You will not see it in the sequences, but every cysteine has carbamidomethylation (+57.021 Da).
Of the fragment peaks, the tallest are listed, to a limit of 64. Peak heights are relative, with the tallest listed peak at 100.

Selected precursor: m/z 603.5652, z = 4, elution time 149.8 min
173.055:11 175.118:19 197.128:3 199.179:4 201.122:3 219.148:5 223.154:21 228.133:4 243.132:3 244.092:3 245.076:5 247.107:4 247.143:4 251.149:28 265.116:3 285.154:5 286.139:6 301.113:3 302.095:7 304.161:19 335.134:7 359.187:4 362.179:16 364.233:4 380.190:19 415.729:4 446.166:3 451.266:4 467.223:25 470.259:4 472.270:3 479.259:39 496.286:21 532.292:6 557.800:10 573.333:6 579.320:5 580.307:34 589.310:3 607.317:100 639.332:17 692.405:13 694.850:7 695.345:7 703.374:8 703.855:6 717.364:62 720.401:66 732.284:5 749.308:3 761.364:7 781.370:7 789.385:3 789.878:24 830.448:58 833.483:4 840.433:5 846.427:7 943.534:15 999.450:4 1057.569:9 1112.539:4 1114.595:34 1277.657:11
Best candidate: HIEVQILGDQ[+0.9840]YGNILHLYER
Confidence: confident
PTMs: deamidation on Q10; Chemical formula: C109H167N29O33; Error: +1.5 ppm; Share of listed intensity explained: 88%; Bonds covered: 18 of 19; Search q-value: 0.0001; Neutral mass: 2410.232 Da
Labelled peaks: [(175.118, "y1"), (304.161, "y2"), (467.223, "y3"), (580.307, "y4"), (717.364, "y5"), (359.187, "y5++"), (830.448, "y6"), (415.729, "y6++"), (943.534, "y7"), (472.270, "y7++"), (1057.569, "y8"), (1114.595, "y9"), (557.800, "y9++"), (1277.657, "y10"), (639.332, "y10++"), (703.855, "y11++"), (761.364, "y12++"), (789.878, "y13++"), (846.427, "y14++"), (251.149, "b2"), (380.190, "b3"), (479.259, "b4"), (607.317, "b5"), (720.401, "b6"), (833.483, "b7"), (694.850, "y11-H2O++"), (695.345, "y11-NH3++"), (781.370, "y13-NH3++"), (362.179, "b3-H2O"), (589.310, "b5-H2O"), (223.154, "a2"), (451.266, "a4"), (579.320, "a5"), (692.405, "a6"), (173.055, "int GD"), (228.133, "int VQ"), (243.132, "int IE"), (245.076, "int DQ[+0.9840]"), (285.154, "int GNI"), (286.139, "int LGD"), (302.095, "int GDQ[+0.9840]"), (335.134, "int YGN"), (364.233, "int ILH"), (470.259, "int IEVQ")]

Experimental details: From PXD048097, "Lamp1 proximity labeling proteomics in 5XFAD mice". Sample organism: Mus musculus. Experimental condition: treatment: proximity labeling with Lamp1 bait. The proteins underwent trypsin digestion. Acquisition: HCD on Q Exactive.